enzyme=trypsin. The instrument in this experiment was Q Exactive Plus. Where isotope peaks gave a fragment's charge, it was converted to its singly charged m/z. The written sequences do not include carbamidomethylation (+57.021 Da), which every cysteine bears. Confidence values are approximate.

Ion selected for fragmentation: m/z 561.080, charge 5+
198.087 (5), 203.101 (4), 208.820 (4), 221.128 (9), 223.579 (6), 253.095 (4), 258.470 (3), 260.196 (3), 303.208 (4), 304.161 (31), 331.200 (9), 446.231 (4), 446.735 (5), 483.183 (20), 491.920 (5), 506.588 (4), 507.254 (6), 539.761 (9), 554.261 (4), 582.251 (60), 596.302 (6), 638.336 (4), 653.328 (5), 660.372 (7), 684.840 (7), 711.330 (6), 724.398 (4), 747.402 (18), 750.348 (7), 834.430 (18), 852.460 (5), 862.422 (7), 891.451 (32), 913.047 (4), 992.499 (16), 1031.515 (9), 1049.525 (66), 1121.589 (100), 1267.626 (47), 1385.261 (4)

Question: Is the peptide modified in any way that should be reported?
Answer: No, none to report.

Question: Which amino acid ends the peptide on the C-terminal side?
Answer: R (arginine).

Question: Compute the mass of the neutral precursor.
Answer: 2800.364 Da = 5 × (m/z − 1.00728).

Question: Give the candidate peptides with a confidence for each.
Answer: TEHDVPAKEAINQTFAGTGSSVKEER (0.99)

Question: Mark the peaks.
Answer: 1049.525: y10 | 582.251: b5 | 1267.626: y12 | 891.451: y8 | 304.161: y2 | 483.183: b4 | 834.430: y7 | 747.402: y6 | 992.499: y9 | 1031.515: y10-18 | 539.761: b10^2 | 750.348: b7 | 660.372: y5 | 684.840: y13^2 | 596.302: b11^2 | 653.328: b12^2 | 446.735: y8^2 iso1 | 203.101: a2 | 446.231: y8^2 | 253.095: int HD

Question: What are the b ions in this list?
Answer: b4, b5, b7, b10, b11 and b12.

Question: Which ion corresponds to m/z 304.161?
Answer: Peak at m/z 304.161, assigned y2: the last 2 residues (ER), charge 1+.

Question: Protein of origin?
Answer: Putative 4Fe-4S ferredoxin iron-sulfur binding domain protein (NVIE_023810, A0A060HU55), residues 91 to 116.